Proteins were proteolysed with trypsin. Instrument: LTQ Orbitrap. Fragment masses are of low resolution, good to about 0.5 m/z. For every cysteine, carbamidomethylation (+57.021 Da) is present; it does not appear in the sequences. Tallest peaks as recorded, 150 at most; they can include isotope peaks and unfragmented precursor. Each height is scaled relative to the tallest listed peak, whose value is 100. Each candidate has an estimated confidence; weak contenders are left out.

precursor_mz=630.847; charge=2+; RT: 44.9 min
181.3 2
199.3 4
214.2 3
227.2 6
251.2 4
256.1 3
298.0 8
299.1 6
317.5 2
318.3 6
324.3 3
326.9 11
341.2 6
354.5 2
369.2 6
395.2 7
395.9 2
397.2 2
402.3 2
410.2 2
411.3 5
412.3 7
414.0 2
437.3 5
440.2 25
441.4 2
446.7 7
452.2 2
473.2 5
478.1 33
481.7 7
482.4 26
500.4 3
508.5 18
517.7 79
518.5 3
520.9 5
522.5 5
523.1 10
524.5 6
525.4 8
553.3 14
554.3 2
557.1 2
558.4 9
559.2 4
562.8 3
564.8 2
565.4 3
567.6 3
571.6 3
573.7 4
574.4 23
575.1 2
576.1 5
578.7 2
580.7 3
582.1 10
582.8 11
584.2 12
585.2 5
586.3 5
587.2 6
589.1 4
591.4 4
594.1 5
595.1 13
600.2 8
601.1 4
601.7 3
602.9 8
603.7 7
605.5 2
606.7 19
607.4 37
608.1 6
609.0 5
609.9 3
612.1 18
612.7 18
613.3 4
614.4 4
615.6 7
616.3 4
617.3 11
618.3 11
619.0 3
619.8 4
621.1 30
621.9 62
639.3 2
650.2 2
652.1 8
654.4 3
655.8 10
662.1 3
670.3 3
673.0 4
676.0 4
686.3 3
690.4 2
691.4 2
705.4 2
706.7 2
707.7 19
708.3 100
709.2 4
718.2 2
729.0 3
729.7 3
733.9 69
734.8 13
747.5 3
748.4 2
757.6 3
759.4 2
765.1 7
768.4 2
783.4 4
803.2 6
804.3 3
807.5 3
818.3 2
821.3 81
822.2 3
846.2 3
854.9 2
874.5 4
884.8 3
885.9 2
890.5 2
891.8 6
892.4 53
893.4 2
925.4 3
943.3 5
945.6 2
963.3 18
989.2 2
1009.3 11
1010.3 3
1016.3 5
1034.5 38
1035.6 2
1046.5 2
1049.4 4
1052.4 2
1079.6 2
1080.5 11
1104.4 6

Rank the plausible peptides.
ILAAALTECHR[Label:13C(6)] - 99%

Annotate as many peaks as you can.
708.3 [y5] | 821.3 [y6] | 517.7 [y9++] | 621.9 [p-H2O++] | 892.4 [y7] | 1034.5 [y9] | 607.4 [y4] | 478.1 [y3] | 482.4 [y8++] | 440.2 [b5] | 574.4 [y10++] | 963.3 [y8] | 553.3 [b6] | 1080.5 [b10] | 298.0 [b3] | 341.2 [a4] | 369.2 [b4] | 783.4 [b8] | 709.2 [y5 isotope] | 654.4 [b7] | 822.2 [y6 isotope] | 925.4 [b9-H2O] | 893.4 [y7 isotope] | 1035.6 [y9 isotope] | 554.3 [b6 isotope]

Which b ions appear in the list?
b3, b4, b5, b6, b7, b8 and b10.